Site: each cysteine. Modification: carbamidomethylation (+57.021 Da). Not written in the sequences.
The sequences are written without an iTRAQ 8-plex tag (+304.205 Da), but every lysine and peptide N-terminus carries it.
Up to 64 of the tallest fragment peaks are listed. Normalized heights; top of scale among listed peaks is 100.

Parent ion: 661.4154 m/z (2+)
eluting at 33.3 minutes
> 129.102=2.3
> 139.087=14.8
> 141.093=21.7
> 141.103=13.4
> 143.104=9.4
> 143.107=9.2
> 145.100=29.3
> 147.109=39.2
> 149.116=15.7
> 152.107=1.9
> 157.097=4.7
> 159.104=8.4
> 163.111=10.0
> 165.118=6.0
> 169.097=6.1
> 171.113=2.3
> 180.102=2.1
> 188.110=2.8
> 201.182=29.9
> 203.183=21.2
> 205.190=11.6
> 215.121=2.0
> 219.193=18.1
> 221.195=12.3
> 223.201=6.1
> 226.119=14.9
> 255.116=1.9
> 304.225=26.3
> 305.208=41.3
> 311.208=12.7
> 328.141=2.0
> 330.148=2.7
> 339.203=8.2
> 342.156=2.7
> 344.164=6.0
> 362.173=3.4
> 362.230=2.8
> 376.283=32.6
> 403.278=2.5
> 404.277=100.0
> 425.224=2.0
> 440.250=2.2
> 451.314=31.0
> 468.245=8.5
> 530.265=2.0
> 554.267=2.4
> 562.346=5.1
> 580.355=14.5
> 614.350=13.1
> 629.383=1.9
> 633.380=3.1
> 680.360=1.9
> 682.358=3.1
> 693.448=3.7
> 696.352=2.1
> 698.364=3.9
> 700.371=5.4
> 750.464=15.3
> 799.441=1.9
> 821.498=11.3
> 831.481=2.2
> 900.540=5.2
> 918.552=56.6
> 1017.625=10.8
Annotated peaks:
| m/z | ion |
|---|---|
| 226.119 | int PAG |
| 305.208 | tag ion |
| 339.203 | int PAGL |
| 376.283 | a1 |
| 404.277 | b1 |
| 451.314 | y1 |
| 468.245 | int PAGLE |
| 562.346 | y2-H2O |
| 580.355 | y2 |
| 629.383 | b4 |
| 693.448 | y3 |
| 750.464 | y4 |
| 821.498 | y5 |
| 900.540 | y6-H2O |
| 918.552 | y6 |
Best candidate: VPAGLEK
ID confidence: confident
Modified residues: only the fixed ones | Formula: C46[13C]14H104N14[15N]2O16 | Mass error: -4.8 ppm | Explained intensity: 46% | Bonds covered: 6 of 6 | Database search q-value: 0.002 | Precursor neutral mass: 1320.816 Da

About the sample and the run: The sample was taken from Capra hircus. The sample: strain: Anhui white goat; material: ovary; itraq mix: prepubertal and pubertal ovaries. The peptides come from proteins digested with trypsin. Mass spectrometer used: Q Exactive HF.